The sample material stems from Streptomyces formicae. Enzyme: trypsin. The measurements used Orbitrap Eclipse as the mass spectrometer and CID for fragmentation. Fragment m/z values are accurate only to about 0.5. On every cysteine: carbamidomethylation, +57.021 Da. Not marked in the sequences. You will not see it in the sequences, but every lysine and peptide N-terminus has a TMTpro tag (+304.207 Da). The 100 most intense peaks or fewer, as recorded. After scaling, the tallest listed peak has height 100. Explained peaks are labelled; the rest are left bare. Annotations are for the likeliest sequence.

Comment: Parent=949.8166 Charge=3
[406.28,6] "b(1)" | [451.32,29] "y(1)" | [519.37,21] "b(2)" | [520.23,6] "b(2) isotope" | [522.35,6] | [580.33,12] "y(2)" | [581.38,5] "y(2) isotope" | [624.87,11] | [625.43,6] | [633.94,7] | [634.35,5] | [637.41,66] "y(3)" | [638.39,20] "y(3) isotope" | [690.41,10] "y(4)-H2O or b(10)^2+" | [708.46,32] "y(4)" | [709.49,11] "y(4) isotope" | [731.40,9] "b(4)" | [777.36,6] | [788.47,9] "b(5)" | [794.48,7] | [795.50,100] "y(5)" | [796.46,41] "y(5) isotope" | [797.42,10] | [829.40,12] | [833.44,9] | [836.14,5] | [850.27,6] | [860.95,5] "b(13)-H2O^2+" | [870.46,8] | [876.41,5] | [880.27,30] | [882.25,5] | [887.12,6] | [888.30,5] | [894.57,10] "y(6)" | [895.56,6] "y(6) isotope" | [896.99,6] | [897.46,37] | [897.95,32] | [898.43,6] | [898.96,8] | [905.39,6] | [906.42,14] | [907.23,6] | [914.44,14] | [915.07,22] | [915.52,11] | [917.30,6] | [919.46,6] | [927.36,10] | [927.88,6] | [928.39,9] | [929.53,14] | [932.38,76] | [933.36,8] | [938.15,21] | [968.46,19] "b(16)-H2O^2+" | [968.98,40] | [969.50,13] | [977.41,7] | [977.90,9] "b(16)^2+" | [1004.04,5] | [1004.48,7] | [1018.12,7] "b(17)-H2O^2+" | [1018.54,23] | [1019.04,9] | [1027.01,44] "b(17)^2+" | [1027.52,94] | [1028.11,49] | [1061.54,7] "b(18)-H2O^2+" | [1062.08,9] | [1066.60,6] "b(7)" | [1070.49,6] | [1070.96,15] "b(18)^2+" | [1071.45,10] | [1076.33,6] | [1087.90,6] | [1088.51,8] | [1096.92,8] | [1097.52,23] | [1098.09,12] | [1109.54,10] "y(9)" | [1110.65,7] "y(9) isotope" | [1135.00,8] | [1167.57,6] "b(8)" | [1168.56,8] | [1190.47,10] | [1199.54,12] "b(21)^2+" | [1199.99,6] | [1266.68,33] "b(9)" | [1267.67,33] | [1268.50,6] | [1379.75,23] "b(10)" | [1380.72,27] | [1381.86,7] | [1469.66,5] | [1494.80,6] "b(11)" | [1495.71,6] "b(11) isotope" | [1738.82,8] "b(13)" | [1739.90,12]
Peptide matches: {"TLPDGYDTVIDDEGTGVSAGEK": "99%"}
Modifications: only the fixed ones
Share of listed intensity explained: 40%
Backbone bonds with an ion: 16 of 21
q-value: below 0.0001
Stretches of unproven order: P3-D4, Y6-D7, D12-E13, G14-G16